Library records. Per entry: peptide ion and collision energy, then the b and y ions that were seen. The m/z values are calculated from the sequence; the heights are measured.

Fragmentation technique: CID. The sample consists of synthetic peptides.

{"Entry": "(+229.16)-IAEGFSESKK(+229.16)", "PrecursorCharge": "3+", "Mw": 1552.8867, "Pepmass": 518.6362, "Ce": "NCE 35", "mz_array": [188.642, 252.689, 296.205, 343.254, 360.726, 376.276, 404.242, 414.291, 477.777, 504.371, 506.287, 543.334, 570.809, 589.816, 591.403, 600.355, 606.327, 720.445, 747.424, 807.477, 834.456, 963.498, 1050.531], "intensity_array": [3, 4, 38, 6, 4, 100, 20, 8, 6, 47, 43, 20, 1, 10, 42, 26, 11, 10, 28, 20, 15, 21, 11], "assignment": ["y1++", "y2++", "y3++", "b1", "y4++", "y1", "y5++", "b2", "y6++", "y2", "y7++", "b3", "y8++", "b9++", "y3", "b4", "y9++", "y4", "b5", "y5", "b6", "b7", "b8"]}

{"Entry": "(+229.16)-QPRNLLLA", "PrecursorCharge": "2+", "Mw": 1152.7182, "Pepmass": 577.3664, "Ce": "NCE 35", "mz_array": [203.139, 358.229, 363.216, 419.758, 455.282, 476.301, 532.843, 543.350, 611.383, 725.426, 796.504, 838.510, 951.594], "intensity_array": [3, 21, 10, 21, 2, 44, 100, 6, 2, 1, 34, 3, 14], "assignment": ["y2", "b1", "b4++", "b5++", "b2", "b6++", "b7++", "y5", "b3", "b4", "y7", "b5", "b6"]}

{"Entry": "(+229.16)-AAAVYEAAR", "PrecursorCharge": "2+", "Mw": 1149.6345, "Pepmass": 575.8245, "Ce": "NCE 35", "mz_array": [175.119, 246.156, 301.207, 305.153, 317.193, 372.244, 390.206, 443.282, 446.236, 542.350, 609.299, 705.413, 708.367, 779.405, 834.456, 850.442, 905.493, 976.530], "intensity_array": [24, 3, 29, 2, 51, 17, 7, 31, 8, 71, 16, 45, 25, 28, 100, 36, 38, 31], "assignment": ["y1", "y2", "b1", "y5++", "y3", "b2", "y7++", "b3", "y4", "b4", "y5", "b5", "y6", "y7", "b6", "y8", "b7", "b8"]}

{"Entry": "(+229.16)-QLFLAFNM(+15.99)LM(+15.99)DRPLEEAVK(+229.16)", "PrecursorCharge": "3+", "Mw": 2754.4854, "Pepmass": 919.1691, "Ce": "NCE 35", "mz_array": [376.276, 585.856, 618.381, 675.424, 731.465, 802.502, 871.452, 1014.603, 1199.639], "intensity_array": [17, 100, 17, 17, 17, 17, 33, 17, 17], "assignment": ["y1", "y8++", "b3", "y4", "b4", "b5", "b12++", "y7", "y18++"]}

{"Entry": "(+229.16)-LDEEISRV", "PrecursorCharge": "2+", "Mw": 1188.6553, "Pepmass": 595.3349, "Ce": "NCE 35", "mz_array": [274.187, 343.254, 361.219, 458.281, 474.303, 536.795, 587.324, 603.346, 716.366, 732.389, 829.450, 847.416, 916.482], "intensity_array": [2, 14, 6, 100, 40, 57, 43, 17, 68, 80, 38, 21, 13], "assignment": ["y2", "b1", "y3", "b2", "y4", "b7++", "b3", "y5", "b4", "y6", "b5", "y7", "b6"]}

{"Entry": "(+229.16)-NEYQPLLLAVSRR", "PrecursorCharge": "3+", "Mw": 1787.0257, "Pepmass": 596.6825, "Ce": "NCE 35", "mz_array": [175.119, 259.164, 294.682, 331.220, 344.213, 351.224, 407.767, 418.252, 473.256, 512.835, 517.320, 576.864, 588.358, 636.319, 658.396, 701.442, 722.917, 764.378, 807.464, 814.526, 927.610, 974.514, 1024.663, 1087.599, 1200.683, 1271.720, 1370.788], "intensity_array": [8, 1, 3, 2, 6, 8, 5, 8, 46, 24, 14, 6, 17, 29, 38, 17, 6, 100, 98, 11, 1, 22, 3, 10, 2, 1, 1], "assignment": ["y1", "y4++", "y5++", "y2", "b1", "y6++", "y7++", "y3", "b2", "y9++", "y4", "y10++", "y5", "b3", "y11++", "y6", "y12++", "b4", "b12++", "y7", "y8", "b6", "y9", "b7", "b8", "b9", "b10"]}

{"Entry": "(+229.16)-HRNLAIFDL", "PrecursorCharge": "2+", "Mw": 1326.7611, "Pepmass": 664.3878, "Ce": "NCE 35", "mz_array": [367.229, 375.732, 411.251, 467.793, 541.327, 598.841, 805.445, 821.494, 934.578, 961.547], "intensity_array": [3, 2, 11, 16, 9, 100, 1, 4, 5, 1], "assignment": ["b1", "b4++", "b5++", "b6++", "b7++", "b8++", "y7", "b5", "b6", "y8"]}

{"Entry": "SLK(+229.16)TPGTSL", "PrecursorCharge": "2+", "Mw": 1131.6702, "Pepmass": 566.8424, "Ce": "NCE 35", "mz_array": [219.134, 320.182, 378.744, 407.255, 457.779, 466.784, 474.256, 501.295, 523.326, 575.304, 659.429, 813.503, 914.551, 932.561], "intensity_array": [3, 2, 2, 2, 29, 14, 98, 49, 6, 14, 100, 6, 9, 4], "assignment": ["y2", "y3", "b5++", "b6++", "b7++", "y7++", "y5", "b8++", "y8++", "y6", "b4", "b6", "b7", "y7"]}